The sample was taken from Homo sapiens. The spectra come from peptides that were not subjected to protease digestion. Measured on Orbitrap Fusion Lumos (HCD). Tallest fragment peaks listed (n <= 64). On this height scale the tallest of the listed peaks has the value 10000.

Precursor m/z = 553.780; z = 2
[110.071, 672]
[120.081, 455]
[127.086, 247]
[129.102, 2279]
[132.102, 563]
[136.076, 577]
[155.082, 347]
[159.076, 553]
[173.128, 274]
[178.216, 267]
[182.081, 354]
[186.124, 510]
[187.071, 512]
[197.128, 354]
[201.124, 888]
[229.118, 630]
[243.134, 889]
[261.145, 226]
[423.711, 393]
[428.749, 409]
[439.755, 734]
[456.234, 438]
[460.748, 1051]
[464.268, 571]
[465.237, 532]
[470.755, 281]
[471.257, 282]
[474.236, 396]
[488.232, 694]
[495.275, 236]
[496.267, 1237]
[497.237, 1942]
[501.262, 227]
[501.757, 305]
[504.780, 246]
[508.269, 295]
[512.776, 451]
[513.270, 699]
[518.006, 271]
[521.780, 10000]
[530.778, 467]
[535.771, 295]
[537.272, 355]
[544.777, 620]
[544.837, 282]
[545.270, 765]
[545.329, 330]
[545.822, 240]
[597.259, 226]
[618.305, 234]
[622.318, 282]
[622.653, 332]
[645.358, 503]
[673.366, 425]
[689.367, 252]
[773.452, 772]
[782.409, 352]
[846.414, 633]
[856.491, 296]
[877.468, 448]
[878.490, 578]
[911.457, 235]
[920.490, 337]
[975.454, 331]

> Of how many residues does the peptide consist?
It has 9 residues.

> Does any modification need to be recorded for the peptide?
Yes. Modification list: oxidation on M3.

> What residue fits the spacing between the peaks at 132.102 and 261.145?
The separation is 129.043, consistent with glutamate (E) at residue mass 129.043.

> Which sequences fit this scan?
DAM(ox)KRVEEI (99%)

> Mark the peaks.
y1 at 132.102, a2 at 159.076, b2 at 187.071, y2-H2O at 243.134, y2 at 261.145, b7(2+) at 423.711, y7-CH4SO(2+) at 428.749, y7(2+) at 460.748, y8-CH4SO(2+) at 464.268, b8(2+) at 488.232, y8(2+) at 496.267, prec-CH4SO(2+) at 521.780, prec-H2O(2+) at 544.777, prec-NH3(2+) at 545.270, b5 at 618.305, y5 at 645.358, y6 at 773.452, b7 at 846.414, y7-CH4SO at 856.491, b8-CH4SO at 911.457, y7 at 920.490, b8 at 975.454

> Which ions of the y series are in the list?
y1, y2, y5, y6, y7 and y8.